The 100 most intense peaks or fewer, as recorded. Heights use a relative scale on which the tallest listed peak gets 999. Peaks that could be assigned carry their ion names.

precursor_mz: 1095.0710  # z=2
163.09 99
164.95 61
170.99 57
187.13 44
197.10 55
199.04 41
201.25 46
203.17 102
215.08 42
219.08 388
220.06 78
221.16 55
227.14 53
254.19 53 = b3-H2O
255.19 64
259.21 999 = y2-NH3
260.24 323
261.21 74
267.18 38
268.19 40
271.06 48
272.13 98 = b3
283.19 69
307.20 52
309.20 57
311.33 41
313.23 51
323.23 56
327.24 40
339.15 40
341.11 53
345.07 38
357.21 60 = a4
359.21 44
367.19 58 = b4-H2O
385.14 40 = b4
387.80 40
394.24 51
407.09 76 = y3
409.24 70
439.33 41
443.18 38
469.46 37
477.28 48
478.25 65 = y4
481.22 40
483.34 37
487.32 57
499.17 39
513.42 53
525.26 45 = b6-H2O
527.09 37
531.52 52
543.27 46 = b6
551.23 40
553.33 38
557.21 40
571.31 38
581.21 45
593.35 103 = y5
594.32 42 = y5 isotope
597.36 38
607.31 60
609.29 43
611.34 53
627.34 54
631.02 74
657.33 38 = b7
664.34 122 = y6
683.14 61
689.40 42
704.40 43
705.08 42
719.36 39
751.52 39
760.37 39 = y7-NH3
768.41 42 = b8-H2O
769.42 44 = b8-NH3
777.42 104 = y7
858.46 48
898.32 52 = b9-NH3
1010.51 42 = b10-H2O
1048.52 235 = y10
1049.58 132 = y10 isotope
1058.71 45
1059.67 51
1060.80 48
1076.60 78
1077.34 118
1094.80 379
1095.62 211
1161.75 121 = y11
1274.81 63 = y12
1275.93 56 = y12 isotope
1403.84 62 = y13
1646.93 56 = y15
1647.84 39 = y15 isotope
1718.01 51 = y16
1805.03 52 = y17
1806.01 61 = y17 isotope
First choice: VATISANEELIGTLIADAMEK
ID confidence: very high
Next best: none
Mods: none; Chemical formula: C94H161N23O34S; Calculated mass: 2188.1297 Da; Bonds covered: 14 of 20; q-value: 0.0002; Precursor neutral mass: 2188.127 Da; Order not fixed by the main ion series: V1-T3, G12-L14, M19-K21

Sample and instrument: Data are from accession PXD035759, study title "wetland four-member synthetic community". Conditions of this sample: organism: Ruminiclostridium cellulolyticum + Desulfovibrio vulgaris + Methanospirillum hungatei + Methanosaeta concilii; strain: H10 + Hildenborough + JF-1 + GP6; material: cells (quad-culture cell pellet); medium: modified VM medium with 10 g/L cellulose. Proteolysis was carried out with trypsin. Acquisition: HCD on LTQ Orbitrap Elite. Fragment tolerance: 0.5 m/z.